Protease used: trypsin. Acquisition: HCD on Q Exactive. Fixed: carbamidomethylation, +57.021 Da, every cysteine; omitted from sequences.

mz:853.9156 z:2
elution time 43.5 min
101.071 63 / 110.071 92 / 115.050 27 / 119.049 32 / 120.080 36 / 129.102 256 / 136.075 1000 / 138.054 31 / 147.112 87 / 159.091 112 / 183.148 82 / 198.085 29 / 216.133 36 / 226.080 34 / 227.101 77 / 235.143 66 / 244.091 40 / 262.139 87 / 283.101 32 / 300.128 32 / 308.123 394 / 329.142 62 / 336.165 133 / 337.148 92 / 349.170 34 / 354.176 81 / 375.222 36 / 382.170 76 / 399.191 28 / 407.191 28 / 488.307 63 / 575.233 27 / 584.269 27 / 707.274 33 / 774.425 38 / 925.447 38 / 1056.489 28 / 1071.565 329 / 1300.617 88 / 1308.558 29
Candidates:
1. SGYVNDPEATNALIDK, confident
PTMs: none
Formula: C73H115N19O28
Monoisotopic mass: 1705.8159 Da
Precursor error: +0.4 ppm
Intensity explained: 63%
Peptide ends: one end was not made by the enzyme
Residues the ladder does not order: S1-Y3, N5-D6, P7-A9, T10-A12
Marked peaks: y1-H2O (129.10), imm. Y (136.08), y1 (147.11), internal PE (227.10), y2 (262.14), b3 (308.12), internal VND (329.14), y3 (375.22), b4 (407.19), y4 (488.31), internal PEATNA (584.27), y7 (774.43), y10 (1071.57)